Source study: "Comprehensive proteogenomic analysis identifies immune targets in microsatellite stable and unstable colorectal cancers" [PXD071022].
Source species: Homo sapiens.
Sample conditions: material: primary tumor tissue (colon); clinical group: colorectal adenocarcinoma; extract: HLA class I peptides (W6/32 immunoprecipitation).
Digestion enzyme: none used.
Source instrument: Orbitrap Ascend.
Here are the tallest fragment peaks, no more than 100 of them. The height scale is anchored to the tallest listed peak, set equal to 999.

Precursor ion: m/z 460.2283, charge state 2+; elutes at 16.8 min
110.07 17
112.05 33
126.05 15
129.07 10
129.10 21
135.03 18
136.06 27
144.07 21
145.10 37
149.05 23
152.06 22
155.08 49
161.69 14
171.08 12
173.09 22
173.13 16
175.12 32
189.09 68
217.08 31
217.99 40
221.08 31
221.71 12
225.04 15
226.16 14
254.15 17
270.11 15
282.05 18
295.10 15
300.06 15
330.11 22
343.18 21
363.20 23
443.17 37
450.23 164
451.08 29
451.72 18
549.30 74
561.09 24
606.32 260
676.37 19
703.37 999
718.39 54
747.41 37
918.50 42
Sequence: DTPGVSSTR [99%]
Monoisotopic mass: 918.4407 Da; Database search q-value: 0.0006; Protein: Mucin-17 (MUC17, Q685J3); Organism: Homo sapiens; Stretches of unproven order: D1-T2, S7-T8
What each peak is:
703.37: y7
606.32: y6
450.23: y4
549.30: y5
189.09: a2
155.08: int(PG)
175.12: y1
217.08: b2
363.20: y3
343.18: y7-H2O(2+)
254.15: int(PGV)